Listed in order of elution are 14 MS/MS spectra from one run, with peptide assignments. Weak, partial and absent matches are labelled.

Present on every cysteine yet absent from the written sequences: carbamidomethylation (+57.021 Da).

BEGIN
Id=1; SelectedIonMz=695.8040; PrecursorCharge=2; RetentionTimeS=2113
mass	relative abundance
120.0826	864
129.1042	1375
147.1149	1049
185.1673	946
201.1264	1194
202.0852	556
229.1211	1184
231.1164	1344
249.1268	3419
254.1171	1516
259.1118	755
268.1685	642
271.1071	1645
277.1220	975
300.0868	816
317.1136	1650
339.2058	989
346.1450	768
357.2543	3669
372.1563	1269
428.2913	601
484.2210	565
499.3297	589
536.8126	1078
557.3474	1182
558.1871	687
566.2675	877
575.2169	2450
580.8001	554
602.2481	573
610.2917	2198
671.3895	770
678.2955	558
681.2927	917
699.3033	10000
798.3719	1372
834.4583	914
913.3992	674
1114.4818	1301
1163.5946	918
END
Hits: {"EFSNDVPTETHD": 0.99}
Theoretical neutral mass: 1389.5685 Da
Mass error: +18.0 ppm
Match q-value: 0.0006
Species: Carnobacterium maltaromaticum
Termini: one end was not made by the enzyme
Assigned peaks:
120.0826	Imm-F
202.0852	int(SN)
249.1268	a2+
259.1118	b2-H2O+
271.1071	y2+
277.1220	b2+
317.1136	int(SND)
346.1450	b3-H2O+
372.1563	y3+
566.2675	int(PTETH)
575.2169	b5-H2O+
602.2481	y5+
681.2927	y6-H2O+
699.3033	y6+
798.3719	y7+
913.3992	y8+
1114.4818	y10+

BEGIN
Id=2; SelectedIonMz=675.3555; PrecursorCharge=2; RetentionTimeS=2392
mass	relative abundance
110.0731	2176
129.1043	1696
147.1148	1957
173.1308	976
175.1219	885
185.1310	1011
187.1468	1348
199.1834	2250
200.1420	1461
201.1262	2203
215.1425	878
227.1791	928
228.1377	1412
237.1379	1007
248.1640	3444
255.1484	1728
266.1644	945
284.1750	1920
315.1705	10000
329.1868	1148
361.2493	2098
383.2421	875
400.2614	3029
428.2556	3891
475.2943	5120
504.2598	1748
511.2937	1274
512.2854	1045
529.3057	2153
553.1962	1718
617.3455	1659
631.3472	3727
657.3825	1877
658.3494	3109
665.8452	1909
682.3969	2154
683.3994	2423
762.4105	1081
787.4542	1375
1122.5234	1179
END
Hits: {"LATEM(+15.99)GLLSGGQR at M+1": 0.80}
Assigned peaks:
175.1219	y1+
185.1310	b2+
504.2598	y5+
617.3455	y6+
787.4542	y8+

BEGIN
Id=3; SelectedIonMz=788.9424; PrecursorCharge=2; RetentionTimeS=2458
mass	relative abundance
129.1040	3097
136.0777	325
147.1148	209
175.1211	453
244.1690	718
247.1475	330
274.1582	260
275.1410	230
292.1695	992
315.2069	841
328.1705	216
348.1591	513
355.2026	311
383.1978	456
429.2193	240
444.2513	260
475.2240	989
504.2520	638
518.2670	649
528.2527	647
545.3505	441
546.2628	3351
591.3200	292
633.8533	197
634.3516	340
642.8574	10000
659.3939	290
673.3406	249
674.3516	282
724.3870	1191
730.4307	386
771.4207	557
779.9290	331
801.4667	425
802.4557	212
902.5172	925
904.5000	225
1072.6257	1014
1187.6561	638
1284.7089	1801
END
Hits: {"KYPN(+0.98)GITAANGLTVR at M+1": 0.90}
Theoretical neutral mass: 1574.8417 Da
Assigned peaks:
136.0777	Imm-Y
175.1211	y1+
274.1582	b2-H2O+
275.1410	b2-NH3+
292.1695	b2+
383.1978	int(PN(+0.98)GI)
504.2520	b4+
545.3505	y5+
633.8533	y13-H2O++
634.3516	y13-H2O++ iso1
642.8574	y13++
659.3939	y6+
724.3870	y14++
730.4307	y7+
779.9290	precursor-NH3++
801.4667	y8+
902.5172	y9+
1072.6257	y11+
1187.6561	y12+
1284.7089	y13+

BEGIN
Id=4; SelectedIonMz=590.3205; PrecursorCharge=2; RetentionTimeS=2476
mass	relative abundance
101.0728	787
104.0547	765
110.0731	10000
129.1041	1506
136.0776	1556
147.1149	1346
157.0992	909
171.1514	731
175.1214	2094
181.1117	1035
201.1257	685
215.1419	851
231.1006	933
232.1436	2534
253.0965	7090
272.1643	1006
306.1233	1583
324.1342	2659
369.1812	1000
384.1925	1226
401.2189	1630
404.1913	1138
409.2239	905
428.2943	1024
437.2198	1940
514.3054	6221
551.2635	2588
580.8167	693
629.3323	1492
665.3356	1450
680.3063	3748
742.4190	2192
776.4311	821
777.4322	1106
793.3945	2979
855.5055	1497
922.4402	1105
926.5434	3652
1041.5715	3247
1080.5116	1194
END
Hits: {"HDAIIDIPER at M+1": 0.99}
Theoretical neutral mass: 1177.6091 Da
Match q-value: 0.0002
Species: Carnobacterium maltaromaticum
Assigned peaks:
110.0731	Imm-H
175.1214	y1+
253.0965	b2+
306.1233	b3-H2O+
324.1342	b3+
384.1925	y3-NH3+
401.2189	y3+
409.2239	a4+
437.2198	b4+
514.3054	y4+
580.8167	precursor-H2O++
629.3323	y5+
665.3356	b6+
742.4190	y6+
855.5055	y7+
926.5434	y8+
1041.5715	y9+

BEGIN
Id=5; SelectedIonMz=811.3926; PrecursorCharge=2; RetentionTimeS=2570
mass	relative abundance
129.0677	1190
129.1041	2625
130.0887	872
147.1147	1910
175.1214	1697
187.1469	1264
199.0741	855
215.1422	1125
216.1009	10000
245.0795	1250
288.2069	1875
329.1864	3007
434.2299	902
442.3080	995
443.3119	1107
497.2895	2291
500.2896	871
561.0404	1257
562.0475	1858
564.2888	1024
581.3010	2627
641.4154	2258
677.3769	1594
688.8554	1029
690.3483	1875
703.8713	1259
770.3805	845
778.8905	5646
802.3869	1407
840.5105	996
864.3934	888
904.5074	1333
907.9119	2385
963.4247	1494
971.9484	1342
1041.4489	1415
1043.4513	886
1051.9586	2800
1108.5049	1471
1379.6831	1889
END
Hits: {"DENDDKNIIM(+15.99)EIR at M+1": 0.90}
Theoretical neutral mass: 1619.7461 Da
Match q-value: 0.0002
Assigned peaks:
175.1214	y1+
245.0795	b2+
288.2069	y2+
500.2896	y4-CH4SO+
564.2888	y4+
677.3769	y5+
688.8554	y11++
778.8905	precursor-CH4SO++
840.5105	y7-CH4SO+
904.5074	y7+

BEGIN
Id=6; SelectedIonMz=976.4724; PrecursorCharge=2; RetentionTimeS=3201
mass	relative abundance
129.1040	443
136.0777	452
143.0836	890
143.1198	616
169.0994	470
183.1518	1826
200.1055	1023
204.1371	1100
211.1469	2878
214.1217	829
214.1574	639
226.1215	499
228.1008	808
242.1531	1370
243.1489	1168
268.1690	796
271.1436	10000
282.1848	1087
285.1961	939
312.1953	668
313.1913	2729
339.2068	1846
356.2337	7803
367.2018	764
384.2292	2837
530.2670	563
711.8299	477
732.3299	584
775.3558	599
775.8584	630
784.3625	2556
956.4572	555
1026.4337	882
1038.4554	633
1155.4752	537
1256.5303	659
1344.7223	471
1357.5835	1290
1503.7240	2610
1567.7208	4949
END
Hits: {"AAAGIPLTTEFM(+15.99)SDYYGK at M+1": 0.99}
Theoretical neutral mass: 1949.9081 Da
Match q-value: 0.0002
Species: Carnobacterium maltaromaticum
Assigned peaks:
129.1040	y1-H2O+
136.0777	Imm-Y
143.0836	b2+
183.1518	int(IP-CO)
200.1055	int(AAG)
204.1371	y2+
211.1469	int(IP)
214.1217	b3+
242.1531	int(AGI)
243.1489	a4+
268.1690	int(GIP)
271.1436	b4+
312.1953	int(PLT)
313.1913	int(AAGI)
339.2068	int(AGIP)
356.2337	a5+
367.2018	y3+
384.2292	b5+
530.2670	y4+
732.3299	y6+
775.3558	y13-H2O++
775.8584	y13-H2O++ iso1
784.3625	y13++
1026.4337	y8+
1155.4752	y9+
1256.5303	y10+
1357.5835	y11+
1503.7240	y13-CH4SO+
1567.7208	y13+

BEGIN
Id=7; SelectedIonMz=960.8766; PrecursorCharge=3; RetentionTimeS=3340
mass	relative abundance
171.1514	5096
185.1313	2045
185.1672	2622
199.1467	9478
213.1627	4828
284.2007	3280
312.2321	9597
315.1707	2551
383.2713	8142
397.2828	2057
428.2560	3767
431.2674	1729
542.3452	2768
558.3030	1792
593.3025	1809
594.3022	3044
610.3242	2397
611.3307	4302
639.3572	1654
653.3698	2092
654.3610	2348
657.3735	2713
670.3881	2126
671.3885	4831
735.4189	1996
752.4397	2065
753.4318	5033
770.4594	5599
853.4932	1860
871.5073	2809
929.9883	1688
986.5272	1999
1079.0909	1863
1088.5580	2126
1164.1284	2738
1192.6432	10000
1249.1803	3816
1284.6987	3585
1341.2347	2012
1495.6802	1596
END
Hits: {"VVIALGGNAILRPNQEATFENQLANVK at M+1": 0.90}
Theoretical neutral mass: 2878.5665 Da
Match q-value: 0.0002
Species: Carnobacterium maltaromaticum
Assigned peaks:
171.1514	a2+
185.1313	int(IA)
185.1672	int(VI-CO)
199.1467	b2+
213.1627	int(VI)
284.2007	int(VIA)
312.2321	b3+
383.2713	b4+
431.2674	y4+
929.9883	y16++
986.5272	y17++
1164.1284	y21++
1192.6432	y22++
1249.1803	y23++
1284.6987	y24++
1341.2347	y25++

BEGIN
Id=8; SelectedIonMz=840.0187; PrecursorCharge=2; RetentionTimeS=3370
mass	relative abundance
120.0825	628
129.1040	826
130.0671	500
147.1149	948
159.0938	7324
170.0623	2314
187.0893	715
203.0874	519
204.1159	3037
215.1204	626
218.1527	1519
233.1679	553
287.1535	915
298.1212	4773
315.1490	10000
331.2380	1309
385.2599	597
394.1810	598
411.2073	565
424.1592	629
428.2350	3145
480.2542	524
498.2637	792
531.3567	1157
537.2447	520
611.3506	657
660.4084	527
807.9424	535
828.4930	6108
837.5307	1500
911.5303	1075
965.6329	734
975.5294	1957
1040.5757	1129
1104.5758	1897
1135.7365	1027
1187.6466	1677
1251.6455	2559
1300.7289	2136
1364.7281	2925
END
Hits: {"AMINLGIKPIIEPIR at M+1": 0.70}
Assigned peaks:
203.0874	b2+
385.2599	y3+
837.5307	y7+
965.6329	y8+
1135.7365	y10+

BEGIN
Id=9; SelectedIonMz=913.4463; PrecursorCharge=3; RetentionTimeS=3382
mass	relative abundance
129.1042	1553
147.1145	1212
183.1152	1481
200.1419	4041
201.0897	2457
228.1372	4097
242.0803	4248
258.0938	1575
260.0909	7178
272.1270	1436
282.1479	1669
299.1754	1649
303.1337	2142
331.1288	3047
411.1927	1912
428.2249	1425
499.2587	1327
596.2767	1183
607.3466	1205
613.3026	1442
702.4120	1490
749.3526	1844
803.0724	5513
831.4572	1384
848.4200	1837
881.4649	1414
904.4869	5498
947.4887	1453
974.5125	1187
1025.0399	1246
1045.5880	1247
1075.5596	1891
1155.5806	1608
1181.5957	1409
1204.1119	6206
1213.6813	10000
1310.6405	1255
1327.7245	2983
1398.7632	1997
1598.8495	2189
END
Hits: {"GSDAPCTTSVGMDASKEDLIDVLVEK at M+1": 0.90}
Theoretical neutral mass: 2736.2834 Da
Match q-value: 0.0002
Species: Carnobacterium maltaromaticum
Assigned peaks:
129.1042	y1-H2O+
147.1145	y1+
242.0803	b3-H2O+
260.0909	b3+
303.1337	a4+
331.1288	b4+
702.4120	y6+
881.4649	y16++
974.5125	y18++
1025.0399	y19++
1075.5596	y20++
1155.5806	y21++
1204.1119	y22++

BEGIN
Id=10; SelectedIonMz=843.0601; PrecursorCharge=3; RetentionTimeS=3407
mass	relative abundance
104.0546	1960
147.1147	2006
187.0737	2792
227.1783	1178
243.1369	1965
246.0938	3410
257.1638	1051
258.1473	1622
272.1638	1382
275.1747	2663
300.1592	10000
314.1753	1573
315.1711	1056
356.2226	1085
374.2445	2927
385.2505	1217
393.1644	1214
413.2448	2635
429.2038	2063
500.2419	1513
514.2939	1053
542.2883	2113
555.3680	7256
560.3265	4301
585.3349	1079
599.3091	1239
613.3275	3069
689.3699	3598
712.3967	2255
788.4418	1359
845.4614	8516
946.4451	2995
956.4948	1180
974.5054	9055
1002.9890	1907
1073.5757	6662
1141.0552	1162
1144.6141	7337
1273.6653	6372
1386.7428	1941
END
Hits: {"MNFEIGTLGNHEFDEGLGEFNR at M+1": 0.35}
Assigned peaks:
104.0546	Imm-M
246.0938	b2+
393.1644	b3+
946.4451	y17++
1002.9890	y18++

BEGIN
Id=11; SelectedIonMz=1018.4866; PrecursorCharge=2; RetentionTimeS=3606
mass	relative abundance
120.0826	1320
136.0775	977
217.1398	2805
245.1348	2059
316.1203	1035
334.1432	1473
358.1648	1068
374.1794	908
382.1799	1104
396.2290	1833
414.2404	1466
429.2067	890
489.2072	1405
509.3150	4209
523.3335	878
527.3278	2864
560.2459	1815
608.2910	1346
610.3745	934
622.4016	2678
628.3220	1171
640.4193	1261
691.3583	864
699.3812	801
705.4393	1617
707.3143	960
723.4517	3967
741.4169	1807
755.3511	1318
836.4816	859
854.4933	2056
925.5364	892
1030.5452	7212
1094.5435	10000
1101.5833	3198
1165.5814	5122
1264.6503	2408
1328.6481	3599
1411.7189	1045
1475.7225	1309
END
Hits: {"MLEDAFYAPLEFGTAGM(+15.99)R at M+1": 0.99}
Theoretical neutral mass: 2033.9227 Da
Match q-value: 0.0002
Species: Carnobacterium maltaromaticum
Assigned peaks:
120.0826	Imm-F
136.0775	Imm-Y
217.1398	a2+
245.1348	b2+
316.1203	int(EDA)
334.1432	int(DAF)
358.1648	int(LED)
374.1794	b3+
382.1799	int(AFY)
429.2067	int(LEDA)
489.2072	b4+
560.2459	b5+
608.2910	y6+
691.3583	y7-CH4SO+
707.3143	b6+
1030.5452	y10-CH4SO+
1094.5435	y10+
1101.5833	y11-CH4SO+
1165.5814	y11+
1264.6503	y12-CH4SO+
1328.6481	y12+
1411.7189	y13-CH4SO+
1475.7225	y13+

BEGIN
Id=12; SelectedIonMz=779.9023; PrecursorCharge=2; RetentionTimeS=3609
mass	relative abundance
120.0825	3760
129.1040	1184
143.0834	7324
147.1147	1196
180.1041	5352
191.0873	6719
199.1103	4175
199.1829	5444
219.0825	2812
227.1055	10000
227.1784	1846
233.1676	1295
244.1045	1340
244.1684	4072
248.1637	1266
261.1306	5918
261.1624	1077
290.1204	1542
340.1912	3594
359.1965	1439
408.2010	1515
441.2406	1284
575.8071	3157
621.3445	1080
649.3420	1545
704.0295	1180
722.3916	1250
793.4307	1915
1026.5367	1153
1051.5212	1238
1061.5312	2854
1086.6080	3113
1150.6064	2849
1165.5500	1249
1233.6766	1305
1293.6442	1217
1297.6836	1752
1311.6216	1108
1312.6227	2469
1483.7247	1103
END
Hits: no reliable match

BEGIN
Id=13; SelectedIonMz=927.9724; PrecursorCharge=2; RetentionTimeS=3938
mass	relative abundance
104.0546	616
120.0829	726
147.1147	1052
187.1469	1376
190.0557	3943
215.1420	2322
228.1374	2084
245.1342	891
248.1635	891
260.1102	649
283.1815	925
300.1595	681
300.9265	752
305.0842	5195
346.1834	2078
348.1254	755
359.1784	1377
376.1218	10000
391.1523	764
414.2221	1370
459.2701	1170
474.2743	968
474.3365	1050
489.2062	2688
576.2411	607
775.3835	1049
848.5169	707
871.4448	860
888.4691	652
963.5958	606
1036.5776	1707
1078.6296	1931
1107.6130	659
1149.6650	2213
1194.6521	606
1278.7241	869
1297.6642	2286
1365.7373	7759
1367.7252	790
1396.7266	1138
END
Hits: {"VGAMMPN(-17.03)GLLIWDGELR": 0.40}
Assigned peaks:
104.0546	Imm-M
228.1374	b3+
260.1102	int(GAM)
300.1595	int(GEL)
359.1784	b4+
391.1523	int(GAMM)
474.2743	y4+
775.3835	y6+
871.4448	y7-NH3+
888.4691	y7+
1365.7373	y12+

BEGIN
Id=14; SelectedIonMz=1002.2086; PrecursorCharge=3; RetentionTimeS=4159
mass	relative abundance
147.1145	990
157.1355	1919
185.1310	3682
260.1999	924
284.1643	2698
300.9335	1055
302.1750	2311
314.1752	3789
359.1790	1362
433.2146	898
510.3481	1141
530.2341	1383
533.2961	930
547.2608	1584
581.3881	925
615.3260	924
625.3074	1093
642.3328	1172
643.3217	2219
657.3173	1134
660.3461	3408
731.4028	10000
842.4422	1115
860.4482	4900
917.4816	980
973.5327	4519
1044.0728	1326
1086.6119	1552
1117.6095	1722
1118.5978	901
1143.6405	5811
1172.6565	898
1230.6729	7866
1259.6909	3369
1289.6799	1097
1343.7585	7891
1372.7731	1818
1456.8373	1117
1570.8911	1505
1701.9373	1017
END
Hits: {"LAELDDLFGSQIDTLISNSYNIAHLLK at M+1": 0.99}
Theoretical neutral mass: 3002.5601 Da
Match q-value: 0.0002
Species: Carnobacterium maltaromaticum
Assigned peaks:
147.1145	y1+
157.1355	a2+
185.1310	b2+
260.1999	y2+
314.1752	b3+
433.2146	int(DLFG)
510.3481	y4+
581.3881	y5+
657.3173	b6+
917.4816	b8+
1044.0728	y19++
1117.6095	y20++
1172.6565	y10+
1259.6909	y11+
1372.7731	y12+
1701.9373	y15+

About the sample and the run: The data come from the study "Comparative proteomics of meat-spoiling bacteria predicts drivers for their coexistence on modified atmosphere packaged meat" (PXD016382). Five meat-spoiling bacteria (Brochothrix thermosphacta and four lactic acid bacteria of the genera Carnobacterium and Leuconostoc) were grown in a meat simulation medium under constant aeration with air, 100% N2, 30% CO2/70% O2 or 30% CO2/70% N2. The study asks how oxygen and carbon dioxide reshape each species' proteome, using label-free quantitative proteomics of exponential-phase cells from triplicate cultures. Experimental condition: material: bacterial cells; medium: meat simulation medium; time: exponential growth phase. Digestion enzyme: trypsin. Instrument = Q Exactive HF-X; fragmentation = HCD.